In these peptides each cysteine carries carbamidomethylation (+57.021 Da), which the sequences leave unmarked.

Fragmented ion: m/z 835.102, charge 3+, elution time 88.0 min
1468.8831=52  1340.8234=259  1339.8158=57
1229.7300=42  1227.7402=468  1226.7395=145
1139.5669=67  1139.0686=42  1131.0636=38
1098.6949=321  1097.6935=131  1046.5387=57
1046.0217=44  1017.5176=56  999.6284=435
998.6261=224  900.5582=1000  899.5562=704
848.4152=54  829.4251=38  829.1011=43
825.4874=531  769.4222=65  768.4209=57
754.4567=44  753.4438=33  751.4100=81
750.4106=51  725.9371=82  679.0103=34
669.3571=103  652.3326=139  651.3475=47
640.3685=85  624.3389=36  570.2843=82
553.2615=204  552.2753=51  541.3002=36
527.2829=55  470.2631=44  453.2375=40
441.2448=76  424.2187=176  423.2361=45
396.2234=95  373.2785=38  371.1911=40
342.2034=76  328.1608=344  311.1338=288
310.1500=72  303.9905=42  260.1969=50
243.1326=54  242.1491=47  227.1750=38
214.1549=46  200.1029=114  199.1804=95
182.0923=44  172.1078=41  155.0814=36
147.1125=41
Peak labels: 147.1125 y1; 424.2187 y3; 624.3389 y5; 848.4152 y15++; 1017.5176 y18++; 1046.0217 y19++; 1139.0686 y21++; 227.1750 b2; 342.2034 b3; 470.2631 b5; 199.1804 a2; 829.1011 precursor-H2O+++; 829.4251 precursor-NH3+++; 1139.5669 y21++ isotope
ID: IIDAGPQLSGSLDYNVVHSLYNK
Chance of being right: 0.90
Lower-ranked matches: none in contention
Elemental formula: C112H175N29O36; Monoisotopic mass: 2502.2755 Da; Explained intensity: 11%; Bonds covered: 8 of 22; From protein: Family with sequence similarity 91 member A1 (FAM91A1, A0AAA9TVP9); Species: Bos taurus; Measured neutral mass: 2502.284 Da
Another precursor seems to contribute: QAQIEVVPSASALIIK [z=2] - 200.1029 b2; 260.1969 y2; 328.1608 b3; 373.2785 y3; 441.2448 b4; 570.2843 b5; 669.3571 b6; 768.4209 b7; 899.5562 y9; 998.6261 y10; 1097.6935 y11; 1226.7395 y12; 1339.8158 y13

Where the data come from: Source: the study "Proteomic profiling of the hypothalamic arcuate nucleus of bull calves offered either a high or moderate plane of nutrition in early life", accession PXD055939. The sample analysed here came from Bos taurus. Conditions of this sample: material: hypothalamic arcuate nucleus. Enzyme: trypsin. These are HCD spectra acquired on Q Exactive HF.